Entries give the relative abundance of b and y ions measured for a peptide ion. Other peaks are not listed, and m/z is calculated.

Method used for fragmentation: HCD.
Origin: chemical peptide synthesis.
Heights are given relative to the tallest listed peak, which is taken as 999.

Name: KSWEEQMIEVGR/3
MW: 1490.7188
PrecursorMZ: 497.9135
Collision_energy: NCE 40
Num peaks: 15
175.119 360 y1
216.134 20 b2
232.140 190 y2
330.653 10 b5^2
331.209 490 y3
402.214 40 b3
460.251 999 y4
531.256 110 b4
573.336 559 y5
659.311 20 b11^2
660.299 110 b5
704.376 210 y6
788.357 150 b6
832.435 10 y7
919.398 60 b7

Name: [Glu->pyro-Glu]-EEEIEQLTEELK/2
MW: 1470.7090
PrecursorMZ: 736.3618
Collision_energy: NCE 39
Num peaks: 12
147.113 629 y1
241.082 999 b2
260.197 599 y2
370.124 889 b3
389.239 250 y3
483.209 310 b4
518.282 340 y4
612.251 60 b5
619.330 739 y5
732.414 390 y6
860.472 240 y7
989.515 410 y8

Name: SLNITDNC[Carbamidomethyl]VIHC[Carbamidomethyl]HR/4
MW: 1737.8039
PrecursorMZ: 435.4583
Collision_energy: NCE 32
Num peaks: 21
175.119 350 y1
201.123 410 b2
236.608 20 y3^2
305.137 529 y4^2
312.178 210 y2
315.166 579 b3
327.822 20 y7^3
361.679 360 y5^2
411.214 200 y6^2
428.250 110 b4
472.209 649 y3
491.229 270 y7^2
529.298 30 b5
548.250 250 y8^2
605.764 280 y9^2
609.267 999 y4
644.325 10 b6
656.288 220 y10^2
722.352 609 y5
821.420 140 y6
981.451 40 y7